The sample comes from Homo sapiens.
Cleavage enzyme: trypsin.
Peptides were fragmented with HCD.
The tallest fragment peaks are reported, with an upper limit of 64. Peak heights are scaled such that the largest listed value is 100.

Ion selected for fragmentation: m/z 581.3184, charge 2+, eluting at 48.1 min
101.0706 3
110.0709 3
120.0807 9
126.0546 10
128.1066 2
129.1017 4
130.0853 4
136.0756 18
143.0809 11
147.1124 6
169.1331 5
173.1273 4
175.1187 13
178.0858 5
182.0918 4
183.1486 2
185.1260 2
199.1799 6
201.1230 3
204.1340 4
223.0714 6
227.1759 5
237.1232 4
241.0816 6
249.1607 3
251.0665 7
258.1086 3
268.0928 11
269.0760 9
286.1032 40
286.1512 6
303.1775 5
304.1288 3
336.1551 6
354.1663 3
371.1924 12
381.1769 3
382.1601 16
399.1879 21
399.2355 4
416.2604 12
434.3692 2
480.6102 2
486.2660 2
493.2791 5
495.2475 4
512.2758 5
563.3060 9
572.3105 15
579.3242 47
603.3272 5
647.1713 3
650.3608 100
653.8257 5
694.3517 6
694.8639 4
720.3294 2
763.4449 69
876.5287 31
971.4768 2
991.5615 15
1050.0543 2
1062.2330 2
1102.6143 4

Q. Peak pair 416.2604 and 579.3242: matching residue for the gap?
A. The separation is 163.0638, consistent with tyrosine (Y) at residue mass 163.0633.

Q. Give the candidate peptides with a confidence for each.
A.
1. [Acetyl]-QDLLAYLQR - 0.99

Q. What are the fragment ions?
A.
m/z 175.1187: y1
m/z 303.1775: y2
m/z 416.2604: y3
m/z 579.3242: y4
m/z 650.3608: y5
m/z 763.4449: y6
m/z 876.5287: y7
m/z 991.5615: y8
m/z 286.1032: b2
m/z 399.1879: b3
m/z 512.2758: b4
m/z 286.1512: y2-NH3
m/z 399.2355: y3-NH3
m/z 268.0928: b2-H2O
m/z 269.0760: b2-NH3
m/z 381.1769: b3-H2O
m/z 382.1601: b3-NH3
m/z 495.2475: b4-NH3
m/z 143.0809: a1
m/z 258.1086: a2
m/z 371.1924: a3
m/z 572.3105: prec-H2O 2+
m/z 199.1799: internal-LL-CO
m/z 227.1759: internal-LL
m/z 101.0706: immonium Q
m/z 136.0756: immonium Y

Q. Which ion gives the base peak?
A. The peak at m/z 650.3608 is y5: the last 5 residues (AYLQR), charge 1+.

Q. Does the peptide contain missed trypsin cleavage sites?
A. None.